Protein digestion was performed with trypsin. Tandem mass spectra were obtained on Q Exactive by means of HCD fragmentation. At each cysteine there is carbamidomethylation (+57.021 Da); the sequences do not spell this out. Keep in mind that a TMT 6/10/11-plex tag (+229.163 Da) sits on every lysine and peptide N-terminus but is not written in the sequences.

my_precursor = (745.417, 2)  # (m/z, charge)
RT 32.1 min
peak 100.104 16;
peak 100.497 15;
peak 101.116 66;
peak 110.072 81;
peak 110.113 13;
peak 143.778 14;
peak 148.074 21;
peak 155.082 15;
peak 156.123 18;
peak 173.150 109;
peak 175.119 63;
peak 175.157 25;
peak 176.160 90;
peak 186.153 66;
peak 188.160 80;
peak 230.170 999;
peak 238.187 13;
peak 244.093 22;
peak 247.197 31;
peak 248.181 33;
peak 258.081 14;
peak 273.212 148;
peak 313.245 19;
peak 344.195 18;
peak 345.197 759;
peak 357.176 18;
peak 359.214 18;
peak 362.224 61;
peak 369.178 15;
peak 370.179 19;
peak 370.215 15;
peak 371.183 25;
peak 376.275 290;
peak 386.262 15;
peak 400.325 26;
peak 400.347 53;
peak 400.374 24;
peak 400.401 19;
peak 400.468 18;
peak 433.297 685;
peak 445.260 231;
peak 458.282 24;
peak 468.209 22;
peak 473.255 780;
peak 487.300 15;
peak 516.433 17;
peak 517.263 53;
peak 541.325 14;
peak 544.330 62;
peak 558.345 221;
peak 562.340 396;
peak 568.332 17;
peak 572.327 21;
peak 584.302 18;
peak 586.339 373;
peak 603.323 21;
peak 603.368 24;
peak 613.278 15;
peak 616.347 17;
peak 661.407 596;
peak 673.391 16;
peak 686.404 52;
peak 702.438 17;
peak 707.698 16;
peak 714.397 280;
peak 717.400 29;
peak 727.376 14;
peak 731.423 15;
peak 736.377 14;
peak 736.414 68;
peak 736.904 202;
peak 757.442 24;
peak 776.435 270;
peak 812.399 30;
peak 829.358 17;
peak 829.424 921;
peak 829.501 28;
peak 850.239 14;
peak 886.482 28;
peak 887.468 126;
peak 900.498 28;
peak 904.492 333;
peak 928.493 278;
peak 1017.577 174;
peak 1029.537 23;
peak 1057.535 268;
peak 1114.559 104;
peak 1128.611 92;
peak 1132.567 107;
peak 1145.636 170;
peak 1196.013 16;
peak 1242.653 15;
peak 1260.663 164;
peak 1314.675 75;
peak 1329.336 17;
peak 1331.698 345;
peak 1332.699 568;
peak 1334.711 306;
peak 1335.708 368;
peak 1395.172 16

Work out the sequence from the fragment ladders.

The precursor sits at m/z 745.417 with charge 2+, so the neutral mass is 1488.819 Da.

y ladder (C-terminus first), start = water + proton (19.018):
y1 376.275: +357.257 = K(+229.16)
y2 433.297: +57.022 = G
y3 562.340: +129.043 = E
y4 661.407: +99.067 = V
y5 776.435: +115.028 = D
y6 904.492: +128.057 = Q
y7 1017.577: +113.085 = L/I
y8 1145.636: +128.059 = Q
Interval from the last y ion to the full peptide (MH+): 344.19 = D with the terminal +229.16

Start at 1.007 (a proton) and follow the b series from the N-terminus:
b1 345.197: +344.190 = D with the terminal +229.16
b2 473.255: +128.058 = Q
b3 586.339: +113.084 = L/I
b4 714.397: +128.058 = Q
b5 829.424: +115.027 = D
b6 928.493: +99.069 = V
b7 1057.535: +129.042 = E
b8 1114.559: +57.024 = G
What is left from the last b ion to MH+ less water: 357.26 = K(+229.16)

The spectrum matches DQIQDVEGK, whose calculated mass is 1488.819 Da. The mass differences alone cannot distinguish L from I.

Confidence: near certain
Peaks accounted for: cleaved tag = 230.17; b5 = 829.42; b2 = 473.26; b1 = 345.20; y2 = 433.30; y4 = 661.41; y3 = 562.34; b3 = 586.34; y6 = 904.49; y1 = 376.28; b4 = 714.40; b6 = 928.49; y5 = 776.44; b7 = 1057.54; a2 = 445.26; a3 = 558.35; prec-NH3++ = 736.90; y7 = 1017.58; y8 = 1145.64; y6-NH3 = 887.47; b8 = 1114.56; y8-NH3 = 1128.61; prec-H2O++ = 736.41; y3-H2O = 544.33; a4 = 686.40; b5-NH3 = 812.40; a6 = 900.50; y6-H2O = 886.48; a7 = 1029.54; int. QD = 244.09; int. IQD = 357.18; b3-H2O = 568.33